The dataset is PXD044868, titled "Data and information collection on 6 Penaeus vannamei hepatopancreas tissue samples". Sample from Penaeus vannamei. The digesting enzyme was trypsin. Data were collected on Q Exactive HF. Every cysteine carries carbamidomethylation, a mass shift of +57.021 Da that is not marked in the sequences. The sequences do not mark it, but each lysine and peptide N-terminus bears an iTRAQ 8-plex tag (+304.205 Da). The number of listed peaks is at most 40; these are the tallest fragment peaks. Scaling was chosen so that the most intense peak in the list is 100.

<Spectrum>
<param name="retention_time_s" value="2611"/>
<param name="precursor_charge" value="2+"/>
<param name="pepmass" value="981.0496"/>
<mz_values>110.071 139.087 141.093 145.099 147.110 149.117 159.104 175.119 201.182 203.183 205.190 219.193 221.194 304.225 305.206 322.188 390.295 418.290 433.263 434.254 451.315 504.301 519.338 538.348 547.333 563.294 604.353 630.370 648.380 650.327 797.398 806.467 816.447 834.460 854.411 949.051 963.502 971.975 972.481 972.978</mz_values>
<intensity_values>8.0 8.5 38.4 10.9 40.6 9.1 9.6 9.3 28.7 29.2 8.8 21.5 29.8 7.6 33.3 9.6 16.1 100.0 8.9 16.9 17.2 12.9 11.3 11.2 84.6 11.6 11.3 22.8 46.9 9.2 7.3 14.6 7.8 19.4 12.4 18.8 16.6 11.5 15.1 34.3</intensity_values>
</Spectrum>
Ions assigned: y1 (451.315) | b1 (434.254) | b5 (854.411) | b2 (563.294) | y2 (538.348) | b3 (650.327) | b4 (797.398)
Proposed sequence: EESFGPIM(ox)VISK
How sure: very likely
Molecular formula: C74[13C]14H145N19[15N]2O26S
Theoretical neutral mass: 1960.0801 Da
Mass error: +2.3 ppm
Explained intensity: 10%
Bonds covered: 7 of 11
Source protein: 10-formyltetrahydrofolate dehydrogenase (C7M84_014802, A0A3R7PD39)
Order not fixed by the main ion series: P6-I10